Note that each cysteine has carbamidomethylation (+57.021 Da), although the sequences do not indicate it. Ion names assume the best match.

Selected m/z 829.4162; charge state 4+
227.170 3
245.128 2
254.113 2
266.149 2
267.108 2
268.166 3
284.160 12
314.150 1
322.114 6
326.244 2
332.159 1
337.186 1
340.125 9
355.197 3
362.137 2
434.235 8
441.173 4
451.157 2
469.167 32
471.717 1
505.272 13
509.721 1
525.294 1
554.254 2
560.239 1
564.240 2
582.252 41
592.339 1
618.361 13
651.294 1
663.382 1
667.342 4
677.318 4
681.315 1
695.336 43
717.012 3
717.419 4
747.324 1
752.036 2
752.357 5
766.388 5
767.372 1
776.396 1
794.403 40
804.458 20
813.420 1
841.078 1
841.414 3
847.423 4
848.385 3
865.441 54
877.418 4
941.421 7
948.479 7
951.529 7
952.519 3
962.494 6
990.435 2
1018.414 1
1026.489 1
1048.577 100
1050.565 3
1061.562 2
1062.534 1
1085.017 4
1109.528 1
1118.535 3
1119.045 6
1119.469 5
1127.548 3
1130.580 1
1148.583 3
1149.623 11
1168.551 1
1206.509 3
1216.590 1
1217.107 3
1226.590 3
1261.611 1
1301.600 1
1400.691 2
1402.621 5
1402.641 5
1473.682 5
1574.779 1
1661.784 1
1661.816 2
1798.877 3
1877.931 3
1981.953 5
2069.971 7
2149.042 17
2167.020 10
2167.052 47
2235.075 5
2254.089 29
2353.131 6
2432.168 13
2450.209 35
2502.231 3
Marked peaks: {"434.235": "y4", "505.272": "y5 +A", "618.361": "y6 +L", "717.419": "y7 +V", "804.458": "y8 +S", "951.529": "y9 +F", "1048.577": "y10 +P", "1149.623": "y11 +T", "1574.779": "y16", "1661.816": "y17 +S", "1798.877": "y18 +H", "948.479": "y19^2 +P", "2069.971": "y21 +SS", "2167.052": "y22 +P", "2254.089": "y23 +S", "1127.548": "y23^2", "752.036": "y23^3", "2353.131": "y24 +V", "2450.209": "y25 +P", "841.078": "y26^3 +A", "340.125": "b3 +SDH", "469.167": "b4 +E", "582.252": "b5 +L", "695.336": "b6 +L", "794.403": "b7 +V", "865.441": "b8 +A", "962.494": "b9 +P", "1061.562": "b10 +V", "1148.583": "b11 +S", "1877.931": "y19-H2O", "1026.489": "y21-H2O^2", "2149.042": "y22-H2O", "1118.535": "y23-H2O^2", "1119.045": "y23-NH3^2", "1168.551": "y24-NH3^2", "2432.168": "y25-H2O", "1216.590": "y25-H2O^2", "1217.107": "y25-NH3^2", "322.114": "b3-H2O", "451.157": "b4-H2O", "564.240": "b5-H2O", "677.318": "b6-H2O", "776.396": "b7-H2O", "847.423": "b8-H2O", "1130.580": "b11-H2O", "441.173": "a4", "554.254": "a5", "667.342": "a6", "245.128": "internal-PF", "266.149": "internal-PVS-H2O", "267.108": "internal-HE", "268.166": "internal-VAP", "284.160": "internal-PVS", "314.150": "internal-PFS-H2O", "326.244": "internal-LLV", "332.159": "internal-PFS", "355.197": "internal-APVS", "841.414": "y26^3 13C"}
Assignment: SDHELLVAPVSPSSPHSSSGGHTPFSVLAGTTR (confidence 99%)
Chemical formula: C143H224N42O49 | Intensity explained: 85% | Cleavages seen: 22 of 32 | Source protein: Peptidase M20 dimerisation domain-containing protein (SMACR_08404, A0A8S8ZI54) | Location: 483-515 | Protein's organism: Sordaria macrospora

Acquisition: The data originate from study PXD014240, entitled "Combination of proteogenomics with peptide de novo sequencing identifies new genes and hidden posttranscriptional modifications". Species of origin: Sordaria macrospora. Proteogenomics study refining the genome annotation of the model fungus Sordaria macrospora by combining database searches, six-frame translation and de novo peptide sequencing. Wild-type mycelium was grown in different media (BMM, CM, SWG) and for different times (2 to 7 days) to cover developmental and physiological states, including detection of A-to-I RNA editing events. Sample conditions: strain: R19027 (wild type); genotype: wild type; genome: PRJNA391581; material: mycelium; time: 7 days; medium: BMM liquid medium; method: trypsin digestion, pH 8. For digestion, trypsin was used.